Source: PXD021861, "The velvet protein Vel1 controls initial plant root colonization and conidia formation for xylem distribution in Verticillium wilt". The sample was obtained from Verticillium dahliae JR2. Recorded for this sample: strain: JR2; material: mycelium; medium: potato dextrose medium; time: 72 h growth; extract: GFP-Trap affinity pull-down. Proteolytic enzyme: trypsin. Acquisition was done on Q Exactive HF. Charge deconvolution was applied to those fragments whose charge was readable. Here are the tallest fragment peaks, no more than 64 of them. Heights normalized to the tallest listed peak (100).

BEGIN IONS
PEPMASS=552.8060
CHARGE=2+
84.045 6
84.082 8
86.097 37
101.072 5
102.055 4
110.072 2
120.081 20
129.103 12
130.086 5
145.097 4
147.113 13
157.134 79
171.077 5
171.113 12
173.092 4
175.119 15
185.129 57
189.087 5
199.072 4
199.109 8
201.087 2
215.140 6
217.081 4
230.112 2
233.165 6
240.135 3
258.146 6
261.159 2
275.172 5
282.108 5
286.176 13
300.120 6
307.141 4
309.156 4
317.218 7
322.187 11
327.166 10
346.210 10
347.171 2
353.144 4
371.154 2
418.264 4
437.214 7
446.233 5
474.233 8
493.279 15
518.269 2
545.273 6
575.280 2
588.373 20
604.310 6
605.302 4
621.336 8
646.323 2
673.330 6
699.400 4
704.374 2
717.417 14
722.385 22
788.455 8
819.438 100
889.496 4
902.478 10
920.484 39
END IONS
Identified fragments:
y7	819.44
a2	157.13
b2	185.13
y8	920.48
imm(L/I)	86.10
y6	722.39
imm(F)	120.08
y4	493.28
b3	286.18
y1	147.11
y1-H2O	129.10
internal TP-CO	171.11
internal PTQ	327.17
y3	346.21
y8-H2O	902.48
y5	621.34
internal PTQF	474.23
imm(K-NH3)	84.08
internal TP	199.11
imm(Q-NH3)	84.05
internal PTQFAQ	673.33
internal PTQFA	545.27
internal IT	215.14
y5-NH3	604.31
y2-NH3	258.15
y1-NH3	130.09
y2	275.17
imm(Q)	101.07
internal PTQ-H2O	309.16
internal TQ	230.11
internal QFA	347.17
y6-H2O	704.37
Call: AITPTQFAQK
Estimated confidence: very high, 99%
Modified residues: none; Monoisotopic mass: 1103.5975 Da; Error: -0.1 ppm; Share of listed intensity explained: 76%; Bonds covered: 8 of 9; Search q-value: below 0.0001; Stretches of unproven order: A1-I2